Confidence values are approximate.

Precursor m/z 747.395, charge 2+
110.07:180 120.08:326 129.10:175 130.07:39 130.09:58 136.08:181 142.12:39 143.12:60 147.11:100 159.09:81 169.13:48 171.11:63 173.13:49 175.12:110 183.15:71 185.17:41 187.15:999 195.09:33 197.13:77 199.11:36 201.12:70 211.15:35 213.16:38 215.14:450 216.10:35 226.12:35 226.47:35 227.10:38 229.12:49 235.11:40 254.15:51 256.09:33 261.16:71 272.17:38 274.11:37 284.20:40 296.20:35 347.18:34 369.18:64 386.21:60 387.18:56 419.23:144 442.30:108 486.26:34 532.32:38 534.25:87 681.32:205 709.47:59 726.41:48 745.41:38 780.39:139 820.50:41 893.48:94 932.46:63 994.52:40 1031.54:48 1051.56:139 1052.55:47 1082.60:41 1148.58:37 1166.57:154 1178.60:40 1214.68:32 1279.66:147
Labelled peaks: 147.11 (y1 +K) | 261.16 (y2 +N) | 419.23 (y4 +SA) | 534.25 (y5 +D) | 681.32 (y6 +F) | 780.39 (y7 +V) | 893.48 (y8 +L) | 994.52 (y9 +T) | 1166.57 (y11 +DG) | 1279.66 (y12 +L) | 215.14 (b2 +TI) | 129.10 (y1-H2O) | 130.09 (y1-NH3) | 197.13 (b2-H2O) | 187.15 (a2) | 185.17 (int(LV-CO)) | 201.12 (int(LD-CO)) | 213.16 (int(LV)) | 229.12 (int(LD)) | 256.09 (int(DGT-H2O)) | 274.11 (int(DGT)) | 120.08 (imm(F))
Peptide candidates:
#1 TILDGTLVFDSANK, almost certain, 99%
Elemental formula: C66H108N16O23 | Calculated mass: 1492.7773 Da | Observed mass: 1492.775 Da | Residues the ladder does not order: T1-I2, D4-G5, S11-A12

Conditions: The protease used was trypsin. Note that fragmentation was by HCD.